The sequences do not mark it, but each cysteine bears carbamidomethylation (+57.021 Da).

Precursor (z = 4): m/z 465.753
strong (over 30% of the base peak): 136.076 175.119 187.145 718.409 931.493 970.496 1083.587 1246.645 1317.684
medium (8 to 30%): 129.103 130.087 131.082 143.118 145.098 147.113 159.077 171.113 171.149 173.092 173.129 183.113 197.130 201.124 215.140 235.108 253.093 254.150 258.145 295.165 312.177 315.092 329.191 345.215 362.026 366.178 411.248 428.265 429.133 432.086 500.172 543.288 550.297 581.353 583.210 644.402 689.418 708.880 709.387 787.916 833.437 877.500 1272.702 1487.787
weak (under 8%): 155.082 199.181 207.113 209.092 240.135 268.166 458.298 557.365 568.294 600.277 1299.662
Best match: ATLSAVAYLHDHGIVHR
Confidence: 99%
Mods: none; Calculated monoisotopic mass: 1858.9802 Da; Explained intensity: 68%; Backbone bonds with an ion: 14 of 16; From protein: Protein kinase domain-containing protein (SMACR_08748, A0A8S9A1P5); Residues: 122-138; Species: Sordaria macrospora; Order not shown by the fragments: A1-T2, G13-I14
Marked peaks: [(131.082, "int(SA-CO)"), (136.076, "Imm-Y"), (143.118, "int(AV-CO)"), (145.098, "a2"), (155.082, "b2-H2O"), (159.077, "int(SA)"), (171.113, "int(AV)"), (173.092, "b2"), (173.129, "int(LS-CO)"), (175.119, "y1"), (183.113, "int(LS-H2O)"), (187.145, "int(TL-CO)"), (197.130, "int(TL-H2O)"), (201.124, "int(LS)"), (207.113, "int(AY-CO)"), (215.140, "int(TL)"), (235.108, "int(AY)"), (240.135, "int(SAV-H2O)"), (253.093, "int(HD)"), (258.145, "int(SAV)"), (268.166, "b3-H2O"), (312.177, "y2"), (366.178, "int(LHD)"), (411.248, "y3"), (581.353, "y5"), (708.880, "y12 2+"), (709.387, "y12 2+ isotope"), (718.409, "y6"), (787.916, "y14 2+"), (833.437, "y7"), (970.496, "y8"), (1083.587, "y9"), (1246.645, "y10"), (1299.662, "y11-H2O"), (1317.684, "y11"), (1487.787, "y13")]

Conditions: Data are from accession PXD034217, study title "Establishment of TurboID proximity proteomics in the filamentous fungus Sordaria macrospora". Species: Sordaria macrospora. Sample details: material: mycelium; medium: Sordaria Westergaard's medium with 50 nM biotin and 40 mg/L arginine; time: 4 days growth; treatment: biotin boost 10 µM, 30 min; extract: biotin affinity purification (Strep-Tactin). For digestion, trypsin was used. What were the spectra measured on? Q Exactive HF. Processing: isotope clusters collapsed and converted to charge 1; other peaks left as measured.